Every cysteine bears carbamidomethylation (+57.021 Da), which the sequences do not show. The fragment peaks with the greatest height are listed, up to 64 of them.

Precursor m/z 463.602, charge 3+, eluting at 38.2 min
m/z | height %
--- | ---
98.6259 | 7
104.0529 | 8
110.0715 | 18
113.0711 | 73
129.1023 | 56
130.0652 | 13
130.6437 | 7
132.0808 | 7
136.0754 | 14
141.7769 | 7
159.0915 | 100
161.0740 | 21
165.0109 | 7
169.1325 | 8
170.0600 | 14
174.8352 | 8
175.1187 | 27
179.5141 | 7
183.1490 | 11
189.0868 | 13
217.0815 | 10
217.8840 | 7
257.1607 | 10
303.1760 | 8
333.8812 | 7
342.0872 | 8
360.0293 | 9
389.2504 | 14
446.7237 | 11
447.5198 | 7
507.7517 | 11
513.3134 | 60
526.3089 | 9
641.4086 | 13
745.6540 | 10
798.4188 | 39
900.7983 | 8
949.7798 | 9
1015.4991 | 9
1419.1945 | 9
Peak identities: 175.12 = y1, 303.18 = y2, 513.31 = y4, 257.16 = y4++, 641.41 = y5, 136.08 = imm(Y)
Leading candidate: KDDLYLKPIQR [highly likely, 90%]
PTMs: none; Formula: C63H105N17O18; Monoisotopic mass: 1387.7823 Da; Bond coverage: 4 of 10; Observed mass: 1387.784 Da

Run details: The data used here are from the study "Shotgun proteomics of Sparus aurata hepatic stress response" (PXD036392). Sample from Sparus aurata. Sample details: material: liver; trial: net handling; time: 45 days. Proteins were proteolysed with trypsin. The instrument used was Q Exactive.